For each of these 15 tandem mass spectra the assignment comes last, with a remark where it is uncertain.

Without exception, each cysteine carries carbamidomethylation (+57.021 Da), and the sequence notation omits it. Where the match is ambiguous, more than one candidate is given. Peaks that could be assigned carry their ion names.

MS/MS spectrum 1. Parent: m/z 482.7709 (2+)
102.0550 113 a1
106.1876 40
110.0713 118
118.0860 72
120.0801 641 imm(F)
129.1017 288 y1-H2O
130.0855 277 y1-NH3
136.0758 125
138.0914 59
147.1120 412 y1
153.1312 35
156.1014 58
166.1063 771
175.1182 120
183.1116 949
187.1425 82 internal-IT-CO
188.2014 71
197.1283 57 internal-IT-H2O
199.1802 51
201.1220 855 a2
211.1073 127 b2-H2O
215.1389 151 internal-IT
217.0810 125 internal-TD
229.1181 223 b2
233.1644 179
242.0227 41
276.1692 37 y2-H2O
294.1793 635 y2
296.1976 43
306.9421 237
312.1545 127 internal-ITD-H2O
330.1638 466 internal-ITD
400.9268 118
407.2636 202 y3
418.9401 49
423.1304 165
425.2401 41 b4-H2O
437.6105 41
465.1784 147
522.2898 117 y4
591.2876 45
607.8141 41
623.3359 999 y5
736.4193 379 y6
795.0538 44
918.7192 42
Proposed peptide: EVITDLFK
Probability correct: 0.98
Mods: none; Precursor mass error: -0.5 ppm

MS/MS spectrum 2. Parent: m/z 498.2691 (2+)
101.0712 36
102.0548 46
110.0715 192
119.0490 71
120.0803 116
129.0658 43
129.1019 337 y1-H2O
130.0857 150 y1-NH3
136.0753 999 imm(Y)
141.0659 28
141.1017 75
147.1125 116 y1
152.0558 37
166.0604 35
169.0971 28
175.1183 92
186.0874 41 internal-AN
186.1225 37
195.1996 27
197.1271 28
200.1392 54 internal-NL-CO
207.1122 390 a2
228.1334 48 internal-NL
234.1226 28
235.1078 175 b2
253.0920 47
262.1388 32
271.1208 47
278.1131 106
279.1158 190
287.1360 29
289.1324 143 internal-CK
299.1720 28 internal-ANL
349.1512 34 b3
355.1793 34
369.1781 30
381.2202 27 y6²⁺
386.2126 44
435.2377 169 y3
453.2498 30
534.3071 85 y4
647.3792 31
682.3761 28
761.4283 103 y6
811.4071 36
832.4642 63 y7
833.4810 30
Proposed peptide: YANLVCKK
Probability correct: 0.85
Mods: only the fixed ones; Precursor mass error: -3.4 ppm

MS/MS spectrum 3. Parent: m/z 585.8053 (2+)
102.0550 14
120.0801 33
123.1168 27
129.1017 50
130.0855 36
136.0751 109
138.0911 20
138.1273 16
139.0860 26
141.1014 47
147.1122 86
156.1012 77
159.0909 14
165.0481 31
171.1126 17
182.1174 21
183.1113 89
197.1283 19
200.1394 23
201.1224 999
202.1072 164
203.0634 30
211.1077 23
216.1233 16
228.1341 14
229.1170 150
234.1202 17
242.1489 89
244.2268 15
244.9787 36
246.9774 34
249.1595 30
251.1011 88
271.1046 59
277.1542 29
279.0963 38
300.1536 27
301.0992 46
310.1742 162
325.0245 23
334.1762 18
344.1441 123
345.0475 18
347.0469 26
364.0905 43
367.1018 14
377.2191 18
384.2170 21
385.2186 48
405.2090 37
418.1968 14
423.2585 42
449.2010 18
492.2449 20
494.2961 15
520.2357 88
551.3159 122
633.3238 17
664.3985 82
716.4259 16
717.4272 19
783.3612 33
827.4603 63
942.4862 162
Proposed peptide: unidentified

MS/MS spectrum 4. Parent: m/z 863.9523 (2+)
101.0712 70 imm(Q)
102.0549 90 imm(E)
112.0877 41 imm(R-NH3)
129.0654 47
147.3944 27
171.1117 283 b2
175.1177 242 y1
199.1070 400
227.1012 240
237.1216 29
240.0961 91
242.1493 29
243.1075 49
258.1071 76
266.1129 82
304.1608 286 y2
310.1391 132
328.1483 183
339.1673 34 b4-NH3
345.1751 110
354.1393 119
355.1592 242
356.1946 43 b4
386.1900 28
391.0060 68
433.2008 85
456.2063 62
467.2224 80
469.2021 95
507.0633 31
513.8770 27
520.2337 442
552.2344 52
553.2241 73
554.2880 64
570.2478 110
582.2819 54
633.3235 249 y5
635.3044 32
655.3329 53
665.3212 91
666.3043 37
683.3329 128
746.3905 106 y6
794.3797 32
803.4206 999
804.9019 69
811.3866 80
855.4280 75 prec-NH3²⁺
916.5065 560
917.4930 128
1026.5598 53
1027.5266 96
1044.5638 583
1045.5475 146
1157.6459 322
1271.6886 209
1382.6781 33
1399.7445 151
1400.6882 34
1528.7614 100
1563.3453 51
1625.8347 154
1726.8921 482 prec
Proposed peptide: AVGQNPTLAEISELER
Probability correct: 0.60

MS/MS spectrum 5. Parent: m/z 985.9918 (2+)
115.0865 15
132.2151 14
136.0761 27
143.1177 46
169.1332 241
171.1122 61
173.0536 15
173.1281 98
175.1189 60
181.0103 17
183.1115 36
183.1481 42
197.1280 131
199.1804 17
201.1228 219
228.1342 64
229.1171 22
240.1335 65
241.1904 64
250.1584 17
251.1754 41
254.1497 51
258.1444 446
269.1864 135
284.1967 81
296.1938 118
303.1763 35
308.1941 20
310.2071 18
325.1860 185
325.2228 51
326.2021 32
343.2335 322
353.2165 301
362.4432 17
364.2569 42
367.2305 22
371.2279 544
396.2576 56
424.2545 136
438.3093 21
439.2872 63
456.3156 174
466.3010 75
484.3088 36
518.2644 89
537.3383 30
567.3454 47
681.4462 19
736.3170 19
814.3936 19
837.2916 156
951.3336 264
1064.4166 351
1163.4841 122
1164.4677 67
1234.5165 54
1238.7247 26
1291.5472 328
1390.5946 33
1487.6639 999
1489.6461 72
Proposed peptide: no peptide assigned

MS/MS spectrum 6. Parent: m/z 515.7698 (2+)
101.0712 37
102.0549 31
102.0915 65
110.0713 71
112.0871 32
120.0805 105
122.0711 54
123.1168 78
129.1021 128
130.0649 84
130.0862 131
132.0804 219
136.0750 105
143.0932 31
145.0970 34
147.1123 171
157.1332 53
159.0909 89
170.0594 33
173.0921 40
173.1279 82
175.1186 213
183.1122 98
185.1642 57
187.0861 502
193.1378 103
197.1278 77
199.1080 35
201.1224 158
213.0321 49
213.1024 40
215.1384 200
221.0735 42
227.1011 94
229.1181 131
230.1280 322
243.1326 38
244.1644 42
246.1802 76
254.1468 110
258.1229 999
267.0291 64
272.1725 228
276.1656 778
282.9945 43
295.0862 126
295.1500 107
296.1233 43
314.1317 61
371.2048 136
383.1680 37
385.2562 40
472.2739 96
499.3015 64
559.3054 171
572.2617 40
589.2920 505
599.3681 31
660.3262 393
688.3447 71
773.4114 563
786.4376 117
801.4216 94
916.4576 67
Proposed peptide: unknown

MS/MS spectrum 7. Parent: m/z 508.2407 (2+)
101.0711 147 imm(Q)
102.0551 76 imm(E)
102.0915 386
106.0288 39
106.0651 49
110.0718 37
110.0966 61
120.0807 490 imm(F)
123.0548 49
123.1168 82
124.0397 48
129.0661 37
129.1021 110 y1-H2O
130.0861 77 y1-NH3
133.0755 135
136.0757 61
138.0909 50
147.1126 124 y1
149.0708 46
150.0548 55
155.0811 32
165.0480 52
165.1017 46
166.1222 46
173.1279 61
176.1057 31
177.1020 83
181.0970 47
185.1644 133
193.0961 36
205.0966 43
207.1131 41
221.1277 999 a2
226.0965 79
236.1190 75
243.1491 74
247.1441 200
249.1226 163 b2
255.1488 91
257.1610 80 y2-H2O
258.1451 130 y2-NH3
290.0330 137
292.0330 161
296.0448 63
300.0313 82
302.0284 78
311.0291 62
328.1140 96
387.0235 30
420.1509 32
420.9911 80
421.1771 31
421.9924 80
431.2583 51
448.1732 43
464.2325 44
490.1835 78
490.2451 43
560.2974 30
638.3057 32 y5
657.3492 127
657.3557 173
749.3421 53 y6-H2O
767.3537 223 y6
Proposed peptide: TFEESFQK
Probability correct: 0.50

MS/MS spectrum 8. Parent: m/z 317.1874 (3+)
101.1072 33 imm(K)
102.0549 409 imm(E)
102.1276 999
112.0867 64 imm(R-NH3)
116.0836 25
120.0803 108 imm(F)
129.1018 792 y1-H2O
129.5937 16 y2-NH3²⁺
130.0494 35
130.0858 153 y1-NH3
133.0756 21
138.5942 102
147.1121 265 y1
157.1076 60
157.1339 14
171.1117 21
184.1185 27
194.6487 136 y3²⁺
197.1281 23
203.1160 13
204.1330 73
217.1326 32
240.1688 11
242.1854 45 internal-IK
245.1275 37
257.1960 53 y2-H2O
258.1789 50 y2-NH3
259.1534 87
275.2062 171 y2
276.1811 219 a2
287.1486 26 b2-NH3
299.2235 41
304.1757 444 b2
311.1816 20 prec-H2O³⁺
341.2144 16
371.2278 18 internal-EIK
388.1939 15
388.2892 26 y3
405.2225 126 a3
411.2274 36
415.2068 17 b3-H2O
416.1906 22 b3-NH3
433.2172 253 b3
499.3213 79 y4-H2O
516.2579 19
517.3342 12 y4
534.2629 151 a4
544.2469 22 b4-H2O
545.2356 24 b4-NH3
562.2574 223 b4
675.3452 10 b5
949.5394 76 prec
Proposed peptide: RFEEIKK
Probability correct: 0.90
Mods: none; Precursor mass error: +1.2 ppm

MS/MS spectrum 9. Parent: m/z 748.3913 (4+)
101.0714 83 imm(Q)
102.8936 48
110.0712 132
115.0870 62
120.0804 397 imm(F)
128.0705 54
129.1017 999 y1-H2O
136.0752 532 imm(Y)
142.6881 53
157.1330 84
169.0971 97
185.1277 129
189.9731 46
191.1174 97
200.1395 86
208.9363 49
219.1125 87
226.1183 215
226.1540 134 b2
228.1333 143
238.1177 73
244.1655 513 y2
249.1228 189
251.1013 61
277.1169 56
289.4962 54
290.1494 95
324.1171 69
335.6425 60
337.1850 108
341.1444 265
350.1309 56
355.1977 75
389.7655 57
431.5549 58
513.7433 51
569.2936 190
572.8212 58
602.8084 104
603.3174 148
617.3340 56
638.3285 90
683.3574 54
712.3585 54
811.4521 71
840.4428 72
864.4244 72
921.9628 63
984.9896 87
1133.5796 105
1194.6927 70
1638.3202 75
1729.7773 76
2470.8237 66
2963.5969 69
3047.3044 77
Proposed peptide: KPGQIQTQFDLFYDYRKNVELYPK
Probability correct: 0.30

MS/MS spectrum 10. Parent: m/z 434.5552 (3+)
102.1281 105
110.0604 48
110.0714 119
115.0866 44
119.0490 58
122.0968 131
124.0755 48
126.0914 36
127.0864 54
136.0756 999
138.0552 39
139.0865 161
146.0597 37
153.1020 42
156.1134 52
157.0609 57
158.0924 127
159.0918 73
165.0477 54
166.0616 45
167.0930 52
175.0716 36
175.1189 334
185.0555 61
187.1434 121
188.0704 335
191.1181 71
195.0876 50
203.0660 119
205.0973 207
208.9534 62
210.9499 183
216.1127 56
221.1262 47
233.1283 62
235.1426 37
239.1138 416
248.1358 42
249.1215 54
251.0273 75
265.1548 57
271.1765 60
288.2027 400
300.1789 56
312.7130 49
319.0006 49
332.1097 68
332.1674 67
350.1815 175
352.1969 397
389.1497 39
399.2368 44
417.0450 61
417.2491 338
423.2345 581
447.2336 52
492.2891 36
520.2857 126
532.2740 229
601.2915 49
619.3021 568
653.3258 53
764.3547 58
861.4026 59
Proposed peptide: no peptide assigned

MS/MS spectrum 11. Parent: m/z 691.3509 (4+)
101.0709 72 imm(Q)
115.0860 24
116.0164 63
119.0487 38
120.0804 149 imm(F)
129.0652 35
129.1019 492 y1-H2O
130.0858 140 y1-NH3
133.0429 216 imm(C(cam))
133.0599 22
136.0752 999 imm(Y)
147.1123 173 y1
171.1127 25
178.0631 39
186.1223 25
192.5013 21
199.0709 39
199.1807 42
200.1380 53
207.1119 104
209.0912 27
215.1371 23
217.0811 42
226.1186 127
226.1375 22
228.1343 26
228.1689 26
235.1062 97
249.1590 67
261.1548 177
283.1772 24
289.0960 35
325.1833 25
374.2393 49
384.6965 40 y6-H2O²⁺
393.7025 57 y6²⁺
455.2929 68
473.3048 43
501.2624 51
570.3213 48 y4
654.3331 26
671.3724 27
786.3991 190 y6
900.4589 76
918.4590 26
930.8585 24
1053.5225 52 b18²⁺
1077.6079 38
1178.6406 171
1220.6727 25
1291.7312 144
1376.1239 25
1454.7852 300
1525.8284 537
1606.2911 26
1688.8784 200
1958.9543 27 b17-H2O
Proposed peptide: KLGIDTCQLPKDM[Oxidation]SLM[Oxidation]IESIYFK
Probability correct: 0.30

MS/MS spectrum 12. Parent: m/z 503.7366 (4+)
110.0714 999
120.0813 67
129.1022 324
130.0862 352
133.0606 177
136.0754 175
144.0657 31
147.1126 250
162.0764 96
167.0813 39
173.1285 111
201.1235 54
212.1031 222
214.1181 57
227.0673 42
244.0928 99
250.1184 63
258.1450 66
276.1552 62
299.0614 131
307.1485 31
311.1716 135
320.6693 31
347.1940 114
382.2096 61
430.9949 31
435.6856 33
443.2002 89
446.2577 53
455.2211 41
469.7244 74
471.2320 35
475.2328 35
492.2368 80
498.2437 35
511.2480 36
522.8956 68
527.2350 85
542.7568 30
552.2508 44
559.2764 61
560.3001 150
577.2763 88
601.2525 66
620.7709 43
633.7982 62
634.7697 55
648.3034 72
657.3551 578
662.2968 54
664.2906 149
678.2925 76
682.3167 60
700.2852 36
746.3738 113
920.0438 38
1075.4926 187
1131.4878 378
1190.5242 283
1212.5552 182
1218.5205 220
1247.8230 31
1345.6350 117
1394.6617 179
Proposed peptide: no confident match

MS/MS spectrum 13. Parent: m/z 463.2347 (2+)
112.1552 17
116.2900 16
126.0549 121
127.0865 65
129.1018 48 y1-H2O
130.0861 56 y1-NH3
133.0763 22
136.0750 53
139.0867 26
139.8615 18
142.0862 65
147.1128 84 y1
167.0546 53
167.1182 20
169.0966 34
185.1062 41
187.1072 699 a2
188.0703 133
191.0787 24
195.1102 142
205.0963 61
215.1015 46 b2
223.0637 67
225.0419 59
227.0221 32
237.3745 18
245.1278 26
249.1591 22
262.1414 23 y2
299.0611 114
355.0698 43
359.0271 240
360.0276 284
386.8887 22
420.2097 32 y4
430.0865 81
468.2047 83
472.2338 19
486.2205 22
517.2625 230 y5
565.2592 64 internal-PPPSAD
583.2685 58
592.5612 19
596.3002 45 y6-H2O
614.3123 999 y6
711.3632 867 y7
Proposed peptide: DVPPPSADK
Probability correct: 0.95
Mods: none; Precursor mass error: -0.4 ppm

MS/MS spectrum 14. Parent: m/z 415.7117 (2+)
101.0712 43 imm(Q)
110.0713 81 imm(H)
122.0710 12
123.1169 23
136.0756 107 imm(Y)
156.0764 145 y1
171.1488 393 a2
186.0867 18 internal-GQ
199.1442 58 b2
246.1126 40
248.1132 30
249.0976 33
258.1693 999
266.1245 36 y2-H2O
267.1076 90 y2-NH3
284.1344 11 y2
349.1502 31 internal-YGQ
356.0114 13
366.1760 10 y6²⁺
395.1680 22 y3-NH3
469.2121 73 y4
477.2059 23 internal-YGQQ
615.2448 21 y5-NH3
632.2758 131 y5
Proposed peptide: VVYGQQH
Probability correct: 0.95
Mods: none; Precursor mass error: +0.7 ppm

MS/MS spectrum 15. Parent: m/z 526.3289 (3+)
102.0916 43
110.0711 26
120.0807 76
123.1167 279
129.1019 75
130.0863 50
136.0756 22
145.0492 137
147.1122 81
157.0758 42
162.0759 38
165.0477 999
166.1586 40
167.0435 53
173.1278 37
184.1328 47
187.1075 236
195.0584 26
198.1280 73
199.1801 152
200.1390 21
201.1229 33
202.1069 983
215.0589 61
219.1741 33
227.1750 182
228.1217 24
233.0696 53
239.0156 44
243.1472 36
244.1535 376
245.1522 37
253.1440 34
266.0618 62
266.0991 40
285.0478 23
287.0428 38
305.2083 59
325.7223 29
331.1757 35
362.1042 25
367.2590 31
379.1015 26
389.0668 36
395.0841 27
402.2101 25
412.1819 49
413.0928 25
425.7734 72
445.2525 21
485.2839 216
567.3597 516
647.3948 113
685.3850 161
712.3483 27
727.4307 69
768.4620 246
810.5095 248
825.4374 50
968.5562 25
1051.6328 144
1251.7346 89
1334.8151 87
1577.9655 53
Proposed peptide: unknown

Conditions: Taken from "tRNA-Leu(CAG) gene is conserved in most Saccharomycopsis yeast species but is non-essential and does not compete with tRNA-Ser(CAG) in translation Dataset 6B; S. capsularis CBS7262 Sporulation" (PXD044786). Organism of origin: Saccharomycopsis capsularis. Enzyme used for proteolysis: trypsin. MS used: Q Exactive. Peaks come from MaxQuant's processed lists, in which most multiply charged fragments are given as 1+.